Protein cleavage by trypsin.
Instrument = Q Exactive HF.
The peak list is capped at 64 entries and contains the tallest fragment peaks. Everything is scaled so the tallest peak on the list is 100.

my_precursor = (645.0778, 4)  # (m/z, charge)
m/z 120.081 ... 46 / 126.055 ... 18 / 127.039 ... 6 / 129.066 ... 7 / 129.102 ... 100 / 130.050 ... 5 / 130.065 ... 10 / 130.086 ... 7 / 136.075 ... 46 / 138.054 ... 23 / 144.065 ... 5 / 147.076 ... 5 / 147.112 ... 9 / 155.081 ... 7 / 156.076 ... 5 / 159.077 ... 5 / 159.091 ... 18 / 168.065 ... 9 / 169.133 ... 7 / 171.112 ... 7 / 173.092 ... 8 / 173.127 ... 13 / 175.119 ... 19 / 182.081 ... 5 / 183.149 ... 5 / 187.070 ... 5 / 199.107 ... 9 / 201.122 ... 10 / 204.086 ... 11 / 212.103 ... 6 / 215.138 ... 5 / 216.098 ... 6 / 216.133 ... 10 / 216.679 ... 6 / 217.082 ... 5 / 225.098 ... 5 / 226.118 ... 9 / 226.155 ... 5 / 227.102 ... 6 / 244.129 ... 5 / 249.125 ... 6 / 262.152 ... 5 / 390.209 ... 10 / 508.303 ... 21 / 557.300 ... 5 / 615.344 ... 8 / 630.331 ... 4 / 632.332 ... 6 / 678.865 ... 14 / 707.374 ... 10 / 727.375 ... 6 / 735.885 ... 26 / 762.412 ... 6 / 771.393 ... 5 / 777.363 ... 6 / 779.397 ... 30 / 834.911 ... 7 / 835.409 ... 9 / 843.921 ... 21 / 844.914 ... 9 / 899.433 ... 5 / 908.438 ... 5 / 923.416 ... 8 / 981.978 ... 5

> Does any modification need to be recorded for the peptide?
Nope.

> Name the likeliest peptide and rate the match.
ISKASQFEESGGPEDKVRIESQR
ID confidence: secure, 99%

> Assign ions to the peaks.
* 120.08 = Imm-F
* 779.40 = y14++
* 735.89 = y13++
* 508.30 = y8++
* 843.92 = y15++
* 175.12 = y1
* 678.87 = y11++
* 173.13 = a2
* 707.37 = y12++
* 201.12 = b2
* 390.21 = y3
* 835.41 = y15-NH3++
* 615.34 = b6
* 834.91 = y15-H2O++
* 762.41 = b7
* 212.10 = int(GGP)
* 727.38 = y13-NH3++
* 632.33 = y5
* 981.98 = y17++
* 899.43 = y16-H2O++
* 557.30 = y9-NH3++
* 908.44 = y16++
* 630.33 = y10++

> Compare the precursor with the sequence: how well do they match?
m/z (calc) = 645.0780; error = -0.4 ppm.

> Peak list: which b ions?
b2, b6 and b7.

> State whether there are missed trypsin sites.
3 altogether: after K3, K16 and R18.

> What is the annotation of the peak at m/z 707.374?
You are looking at y12++ at m/z 707.374, which corresponds to the last 12 residues (GPEDKVRIESQR), charge 2+.